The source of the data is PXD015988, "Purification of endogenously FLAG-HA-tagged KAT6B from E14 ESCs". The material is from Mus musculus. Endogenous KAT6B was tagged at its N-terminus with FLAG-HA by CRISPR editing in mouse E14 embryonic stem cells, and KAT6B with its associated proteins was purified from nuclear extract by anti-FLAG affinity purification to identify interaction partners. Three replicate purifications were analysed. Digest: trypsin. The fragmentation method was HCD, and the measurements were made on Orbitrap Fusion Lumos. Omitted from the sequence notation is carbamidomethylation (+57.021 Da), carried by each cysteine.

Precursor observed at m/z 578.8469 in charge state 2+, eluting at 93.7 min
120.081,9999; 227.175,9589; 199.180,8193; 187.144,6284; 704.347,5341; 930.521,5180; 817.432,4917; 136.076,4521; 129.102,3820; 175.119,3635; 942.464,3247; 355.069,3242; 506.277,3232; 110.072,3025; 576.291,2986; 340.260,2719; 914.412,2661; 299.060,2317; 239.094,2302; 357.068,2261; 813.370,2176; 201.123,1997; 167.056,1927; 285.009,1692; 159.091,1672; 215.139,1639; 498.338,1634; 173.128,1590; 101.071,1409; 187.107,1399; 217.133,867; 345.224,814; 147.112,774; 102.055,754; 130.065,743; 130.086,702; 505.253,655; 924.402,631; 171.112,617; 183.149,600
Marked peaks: y1 175.119, y3 345.224, y4 505.253, y5 576.291, y6 704.347, y7 817.432, y8 930.521, b2 227.175, b3 340.260, a2 199.180, immonium Q 101.071
Top hit: LLLLQACGLR
P(correct): 99%
Alternatives: n/a
Molecular formula: C51H93N15O13S | Mass error: -0.5 ppm | Explained intensity: 40% | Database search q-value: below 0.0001 | Protein: Adrenocortical dysplasia protein (Acd, Q5EE38) | Position in protein: 93-102 | Measured neutral mass: 1155.679 Da | Residues the ladder does not order: G8-L9